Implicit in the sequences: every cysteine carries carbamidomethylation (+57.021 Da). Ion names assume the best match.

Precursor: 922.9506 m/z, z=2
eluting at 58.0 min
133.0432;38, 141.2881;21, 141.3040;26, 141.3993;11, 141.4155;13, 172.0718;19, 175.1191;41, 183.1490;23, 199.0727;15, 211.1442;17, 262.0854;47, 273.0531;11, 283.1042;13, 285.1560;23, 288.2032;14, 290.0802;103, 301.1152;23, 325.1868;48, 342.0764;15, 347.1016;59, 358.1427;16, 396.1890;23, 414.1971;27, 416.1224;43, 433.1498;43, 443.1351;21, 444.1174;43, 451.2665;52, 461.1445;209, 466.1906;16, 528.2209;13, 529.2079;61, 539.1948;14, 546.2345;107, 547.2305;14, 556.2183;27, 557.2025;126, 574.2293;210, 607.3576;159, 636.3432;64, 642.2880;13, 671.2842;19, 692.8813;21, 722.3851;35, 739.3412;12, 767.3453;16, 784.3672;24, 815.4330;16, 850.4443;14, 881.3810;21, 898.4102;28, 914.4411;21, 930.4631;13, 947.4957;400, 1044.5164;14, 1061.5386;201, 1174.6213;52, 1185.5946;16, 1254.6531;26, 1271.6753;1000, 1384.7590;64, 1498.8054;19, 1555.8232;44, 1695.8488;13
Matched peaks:
175.1191: y(1)
288.2032: y(2)
451.2665: y(3)
607.3576: y(5)
722.3851: y(6)
850.4443: y(7)
947.4957: y(8)
1061.5386: y(9)
1174.6213: y(10)
1271.6753: y(11)
636.3432: y(11)++
1384.7590: y(12)
692.8813: y(12)++
1498.8054: y(13)
1555.8232: y(14)
290.0802: b(2)
347.1016: b(3)
461.1445: b(4)
574.2293: b(5)
671.2842: b(6)
784.3672: b(7)
898.4102: b(8)
930.4631: y(8)-NH3
1044.5164: y(9)-NH3
1254.6531: y(11)-NH3
443.1351: b(4)-H2O
444.1174: b(4)-NH3
556.2183: b(5)-H2O
557.2025: b(5)-NH3
767.3453: b(7)-NH3
881.3810: b(8)-NH3
133.0432: a(1)
262.0854: a(2)
433.1498: a(4)
546.2345: a(5)
914.4411: precursor-NH3++
172.0718: internal-GN
183.1490: internal-LP-CO
211.1442: internal-LP
283.1042: internal-EGN-H2O
285.1560: internal-GNL
301.1152: internal-EGN
325.1868: internal-NLP
414.1971: internal-EGNL
Peptide: CEGNLPINPQDGVYIR (99%)
Chemical formula: C79H125N23O26S | Error: -1.1 ppm | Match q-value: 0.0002 | Protein: DNA, SC003 (AO090003000833, Q2UKF1) | Location: 210-225 | Taxon: Aspergillus oryzae | Order not shown by the fragments: C1-E2, G12-V13

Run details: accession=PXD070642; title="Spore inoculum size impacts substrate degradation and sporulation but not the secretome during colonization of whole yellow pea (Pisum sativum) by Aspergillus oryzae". Species listed for the study: Lathyrus oleraceus and Aspergillus oryzae RIB40. Conditions of this sample: material: aqueous extract of colonized pea; time: 7 days; medium: whole yellow pea (solid-state fermentation). Cleaved with trypsin. Data acquired on Orbitrap Exploris 480.